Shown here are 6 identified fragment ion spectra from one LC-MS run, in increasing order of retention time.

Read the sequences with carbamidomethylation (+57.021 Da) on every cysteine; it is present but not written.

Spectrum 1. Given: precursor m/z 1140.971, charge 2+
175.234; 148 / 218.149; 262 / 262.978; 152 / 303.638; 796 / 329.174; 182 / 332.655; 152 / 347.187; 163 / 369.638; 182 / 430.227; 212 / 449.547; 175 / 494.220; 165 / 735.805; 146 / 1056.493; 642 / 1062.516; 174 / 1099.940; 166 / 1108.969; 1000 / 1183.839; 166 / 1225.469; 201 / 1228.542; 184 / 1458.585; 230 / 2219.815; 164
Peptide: LERENAEVDGDDDAEEM(ox)EAK
Match confidence: highly likely
Other contenders: none
Order not fixed by the main ion series: L1-D9, G10-D11, A14-E16, A19-K20
Interpreted peaks: 218.149 y2, 347.187 y3, 430.227 y4-CH4SO, 494.220 y4, 1056.493 b9, 1108.969 p-CH4SO 2+, 1225.469 y11, 1228.542 b11, 1458.585 b13

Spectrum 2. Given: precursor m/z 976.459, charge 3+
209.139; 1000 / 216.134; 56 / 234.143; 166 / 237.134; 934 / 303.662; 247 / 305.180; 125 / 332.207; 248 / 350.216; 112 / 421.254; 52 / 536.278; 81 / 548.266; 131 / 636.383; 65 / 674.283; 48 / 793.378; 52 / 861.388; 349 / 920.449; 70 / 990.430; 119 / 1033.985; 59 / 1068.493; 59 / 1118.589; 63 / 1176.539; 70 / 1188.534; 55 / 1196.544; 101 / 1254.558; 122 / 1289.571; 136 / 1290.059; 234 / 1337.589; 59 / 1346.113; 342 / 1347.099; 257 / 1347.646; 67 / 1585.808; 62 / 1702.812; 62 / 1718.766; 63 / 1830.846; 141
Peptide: HVIADQEVMETNRVESVEPSENEASK
Match confidence: highly likely
Other contenders: none
Order not fixed by the main ion series: H1-V2, Q6-E7, V8-E15, S16-V17, P19-E21, N22-E23, S25-K26
Interpreted peaks: 209.139 a2, 216.134 y2-H2O, 234.143 y2, 237.134 b2, 305.180 y3, 332.207 b3-H2O, 350.216 b3, 421.254 b4, 536.278 b5, 548.266 y5, 793.378 b7, 861.388 y8, 990.430 y9, 1033.985 b18 2+, 1176.539 y11, 1196.544 y21 2+, 1289.571 y23 2+, 1337.589 y24-NH3 2+, 1346.113 y24 2+

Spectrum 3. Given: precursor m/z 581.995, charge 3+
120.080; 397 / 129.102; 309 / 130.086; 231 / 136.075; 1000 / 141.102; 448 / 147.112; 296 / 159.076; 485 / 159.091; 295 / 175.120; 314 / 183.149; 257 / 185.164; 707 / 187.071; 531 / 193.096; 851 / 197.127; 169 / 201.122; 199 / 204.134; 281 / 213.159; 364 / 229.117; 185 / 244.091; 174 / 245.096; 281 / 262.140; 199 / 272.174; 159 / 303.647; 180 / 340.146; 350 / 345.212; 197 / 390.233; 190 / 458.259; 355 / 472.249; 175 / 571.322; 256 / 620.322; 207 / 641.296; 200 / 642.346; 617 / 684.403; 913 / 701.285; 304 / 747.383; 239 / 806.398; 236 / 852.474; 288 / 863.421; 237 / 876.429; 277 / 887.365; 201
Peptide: LRSDVIHAPLPSPVDK
Match confidence: almost certain
Other contenders: none
Order not fixed by the main ion series: L1-D4, H7-A8, P9-L10, P11-S12, P13-V14
Interpreted peaks: 129.102 y1-H2O, 130.086 y1-NH3, 147.112 y1, 262.140 y2, 458.259 y4, 472.249 b4, 571.322 b5, 642.346 y6, 684.403 b6, 852.474 y8

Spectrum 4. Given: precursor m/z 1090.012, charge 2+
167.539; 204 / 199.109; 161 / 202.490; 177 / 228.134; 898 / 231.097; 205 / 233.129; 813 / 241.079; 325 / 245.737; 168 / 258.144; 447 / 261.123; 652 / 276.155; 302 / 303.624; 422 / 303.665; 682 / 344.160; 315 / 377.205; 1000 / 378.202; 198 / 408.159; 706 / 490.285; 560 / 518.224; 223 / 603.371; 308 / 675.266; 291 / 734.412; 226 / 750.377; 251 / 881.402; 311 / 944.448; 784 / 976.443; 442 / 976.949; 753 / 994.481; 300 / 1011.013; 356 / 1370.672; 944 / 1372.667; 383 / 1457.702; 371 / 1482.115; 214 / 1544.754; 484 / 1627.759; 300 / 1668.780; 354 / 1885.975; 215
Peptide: INPYM(ox)SSPCHIEMILTEK
Match confidence: almost certain
Other contenders: none
Order not fixed by the main ion series: I1-N2, P3-M5, P8-E12, E17-K18
Interpreted peaks: 228.134 b2, 258.144 y2-H2O, 276.155 y2, 377.205 y3, 408.159 int. PYM(ox), 490.285 y4, 603.371 y5, 734.412 y6, 944.448 y16-CH4SO 2+, 976.443 y16 2+, 976.949 y16 2+ isotope, 1370.672 y11, 1457.702 y12, 1544.754 y13

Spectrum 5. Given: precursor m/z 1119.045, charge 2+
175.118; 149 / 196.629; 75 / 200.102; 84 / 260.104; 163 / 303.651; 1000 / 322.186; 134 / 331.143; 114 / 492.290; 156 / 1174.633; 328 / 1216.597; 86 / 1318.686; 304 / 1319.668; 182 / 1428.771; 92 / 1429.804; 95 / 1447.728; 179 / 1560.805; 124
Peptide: MQAQAM(ox)LEGSPQLNMVGLFR
Match confidence: highly likely
Other contenders: none
Order not fixed by the main ion series: M1-Q2, Q4-M6, G9-S10, P11-V16, G17-L18
Interpreted peaks: 175.118 y1, 200.102 int. QA, 260.104 b2, 322.186 y2, 331.143 b3, 492.290 y4, 1174.633 y10, 1318.686 y12, 1447.728 y13, 1560.805 y14

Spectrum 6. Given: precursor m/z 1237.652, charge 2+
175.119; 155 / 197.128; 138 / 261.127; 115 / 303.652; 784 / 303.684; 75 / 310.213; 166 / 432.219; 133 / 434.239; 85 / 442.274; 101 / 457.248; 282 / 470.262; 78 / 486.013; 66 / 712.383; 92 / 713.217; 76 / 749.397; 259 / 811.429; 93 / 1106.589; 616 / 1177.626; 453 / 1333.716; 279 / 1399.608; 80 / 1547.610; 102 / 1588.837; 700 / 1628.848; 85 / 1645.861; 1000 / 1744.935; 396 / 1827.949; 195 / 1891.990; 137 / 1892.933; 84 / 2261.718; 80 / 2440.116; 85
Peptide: ATTPVIM(ox)VGPGTGVAPFIGFIQER
Match confidence: highly likely
Other contenders: none
Order not fixed by the main ion series: A1-V5, P10-T12, G13-V14, P16-I18, G19-I21, Q22-E23
Interpreted peaks: 175.119 y1, 197.128 int. PV, 261.127 int. IM(ox), 310.213 int. PVI, 432.219 y3, 457.248 int. PVIM(ox), 470.262 b5, 712.383 b7-H2O, 749.397 y6, 811.429 b8-H2O, 1106.589 y9, 1177.626 y10, 1333.716 y12, 1588.837 y15, 1628.848 y16-NH3, 1645.861 y16, 1744.935 y17, 1891.990 y18

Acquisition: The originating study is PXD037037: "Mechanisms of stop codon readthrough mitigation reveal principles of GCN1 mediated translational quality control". Species in the dataset: Caenorhabditis elegans and Homo sapiens. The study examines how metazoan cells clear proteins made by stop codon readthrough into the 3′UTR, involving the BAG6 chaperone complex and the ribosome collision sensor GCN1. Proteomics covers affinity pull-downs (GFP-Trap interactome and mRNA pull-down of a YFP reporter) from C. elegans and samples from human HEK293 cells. The protein sample was treated with trypsin for digestion. Instrument: Q Exactive HF; fragmentation: HCD.